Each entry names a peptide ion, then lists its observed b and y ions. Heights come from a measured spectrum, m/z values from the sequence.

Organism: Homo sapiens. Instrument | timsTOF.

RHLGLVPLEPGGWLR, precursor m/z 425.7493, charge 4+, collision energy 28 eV
288.203 38 y(2)
289.182 100 b(5)++
294.167 35 b(2)
338.716 71 b(6)++
464.256 62 y(8)++
464.273 78 b(4)
474.282 58 y(3)
531.304 69 y(4)
577.357 84 b(5)
588.325 75 y(5)
676.425 62 b(6)
685.378 44 y(6)
814.421 37 y(7)
886.562 44 b(8)
927.505 30 y(8)

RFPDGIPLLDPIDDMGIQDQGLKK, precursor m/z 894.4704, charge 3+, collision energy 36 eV
392.211 52 b(7)++
448.753 97 b(8)++
493.785 64 y(9)++
562.809 49 b(10)++
573.278 54 b(5)
573.372 6 y(5)
611.335 70 b(11)++
616.819 56 y(11)++
686.362 46 b(6)
688.399 29 y(6)
779.401 36 y(14)++
783.415 33 b(7)
816.457 46 y(7)
893.456 46 y(16)++
896.499 63 b(8)
929.541 35 y(8)
986.563 55 y(9)
998.525 100 y(18)++
1055.020 45 b(19)++
1124.610 39 b(10)
1147.560 6 b(21)++
1347.657 16 y(12)

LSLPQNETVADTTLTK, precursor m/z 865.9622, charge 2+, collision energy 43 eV
201.123 25 b(2)
248.160 25 y(2)
314.207 34 b(3)
361.245 35 y(3)
462.292 37 y(4)
539.319 19 b(5)
563.340 51 y(5)
653.362 20 b(6)
678.367 30 y(6)
749.404 64 y(7)
782.404 16 b(7)
848.472 42 y(8)
883.452 33 b(8)
949.520 100 y(9)
982.520 13 b(9)
1053.557 3 b(10)
1078.563 19 y(10)
1192.606 21 y(11)
1320.664 14 y(12)
1370.680 8 b(13)
1417.717 18 y(13)

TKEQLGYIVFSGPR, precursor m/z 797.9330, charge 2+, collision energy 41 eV
230.150 52 b(2)
416.225 30 y(4)
487.251 48 b(4)
563.294 55 y(5)
600.335 100 b(5)
657.357 46 b(6)
662.362 91 y(6)
775.446 17 y(7)
933.504 43 b(8)
938.509 41 y(8)
995.531 11 y(9)
1032.572 25 b(9)
1108.615 35 y(10)
1236.674 34 y(11)
1365.716 7 y(12)

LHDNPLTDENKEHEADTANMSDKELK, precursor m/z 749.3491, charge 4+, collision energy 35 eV
251.150 80 b(2)
366.177 25 b(3)
389.239 19 y(3)
396.206 42 b(7)++
480.220 22 b(4)
482.742 100 y(8)++
517.334 45 y(4)
518.261 54 y(9)++
577.273 22 b(5)
626.298 73 y(11)++
632.361 54 y(5)
690.357 36 b(6)
703.831 57 b(12)++
719.393 45 y(6)
726.338 56 y(13)++
850.434 8 y(7)
859.388 36 y(15)++
906.432 34 b(8)
929.914 55 b(16)++
964.477 40 y(8)
1035.474 41 b(9)
1035.514 24 y(9)
1044.979 51 y(18)++
1072.978 40 b(19)++
1136.562 26 y(10)
1149.517 13 b(10)
1153.016 75 y(20)++
1251.589 15 y(11)
1322.626 6 y(12)

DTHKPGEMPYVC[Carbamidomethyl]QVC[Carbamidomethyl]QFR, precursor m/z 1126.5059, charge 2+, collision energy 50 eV
482.236 57 b(4)
636.310 11 b(6)
837.404 38 y(6)
896.393 100 b(8)
993.446 53 b(9)
1356.619 17 y(10)

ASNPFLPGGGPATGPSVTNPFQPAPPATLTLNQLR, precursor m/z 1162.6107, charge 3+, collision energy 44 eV
416.262 26 y(3)
517.241 40 b(5)
530.305 32 y(4)
612.359 100 y(11)++
630.325 51 b(6)
696.404 33 y(13)++
727.377 17 b(7)
744.436 13 y(6)
784.399 31 b(8)
882.494 46 y(16)++
958.568 18 y(8)
1167.579 26 b(13)
1223.711 10 y(11)
1224.601 18 b(14)
1294.695 15 y(25)++
1391.801 11 y(13)
1485.296 22 y(30)++

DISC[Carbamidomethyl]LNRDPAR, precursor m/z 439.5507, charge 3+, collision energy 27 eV
246.156 67 y(2)
343.209 100 y(3)
364.694 82 y(6)++
421.236 59 y(7)++
430.208 16 b(7)++
501.251 73 y(8)++
536.248 55 b(9)++
544.767 73 y(9)++
841.464 23 y(7)

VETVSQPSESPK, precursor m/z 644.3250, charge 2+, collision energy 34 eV
244.166 100 y(2)
460.240 96 y(4)
644.325 28 y(6)
859.416 95 y(8)
957.452 65 b(9)
1044.484 32 b(10)

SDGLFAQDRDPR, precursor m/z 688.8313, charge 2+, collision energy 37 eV
272.172 100 y(2)
373.172 21 b(4)
591.277 35 b(6)
658.327 51 y(5)
1004.491 22 y(8)
1105.491 83 b(10)

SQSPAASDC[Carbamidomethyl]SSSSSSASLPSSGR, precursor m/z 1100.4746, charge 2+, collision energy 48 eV
216.098 47 b(2)
232.140 52 y(2)
303.130 51 b(3)
319.172 68 y(3)
471.220 60 b(5)
503.257 100 y(5)
542.257 78 b(6)
616.341 99 y(6)
629.289 26 b(7)
703.373 22 y(7)
744.316 60 b(8)
774.410 40 y(8)
904.346 72 b(9)
948.474 61 y(10)
1035.506 45 y(11)
1078.411 16 b(11)
1122.539 19 y(12)
1209.571 31 y(13)
1456.633 20 y(15)
1697.692 40 b(18)